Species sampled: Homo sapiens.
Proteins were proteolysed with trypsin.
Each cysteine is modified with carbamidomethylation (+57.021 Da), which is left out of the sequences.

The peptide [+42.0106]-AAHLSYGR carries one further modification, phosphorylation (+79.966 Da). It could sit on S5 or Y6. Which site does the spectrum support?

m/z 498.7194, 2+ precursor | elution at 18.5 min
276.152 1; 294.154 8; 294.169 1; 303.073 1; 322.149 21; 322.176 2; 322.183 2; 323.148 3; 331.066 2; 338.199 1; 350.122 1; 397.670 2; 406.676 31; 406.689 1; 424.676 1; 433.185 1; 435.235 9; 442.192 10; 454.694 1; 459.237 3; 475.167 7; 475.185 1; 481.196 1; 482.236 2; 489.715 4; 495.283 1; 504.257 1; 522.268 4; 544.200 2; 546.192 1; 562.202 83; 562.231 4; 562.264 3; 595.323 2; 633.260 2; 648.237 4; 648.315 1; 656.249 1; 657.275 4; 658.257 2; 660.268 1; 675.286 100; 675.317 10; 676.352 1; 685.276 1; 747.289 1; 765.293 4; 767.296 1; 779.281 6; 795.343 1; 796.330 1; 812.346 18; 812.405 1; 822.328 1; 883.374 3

ion(s): y3 at 475.167 and b5 at 522.268 | fits: Y6 | does not fit: S5. The modification is placed on Y6, which gives [+42.0106]-AAHLSY[+79.9663]GR.

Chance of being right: 99%
Annotation: a3 294.154, b3 322.149, y6-H2O²⁺ 397.670, y6²⁺ 406.676, y7-H2O²⁺ 433.185, b4 435.235, y7²⁺ 442.192, y3 475.167, prec-H2O²⁺ 489.715, b5-H2O 504.257, b5 522.268, y4-H2O 544.200, y4 562.202, y5-H2O 657.275, y5-NH3 658.257, y5 675.286, b6-H2O 747.289, b6 765.293, y6 812.346, b7 822.328, y7 883.374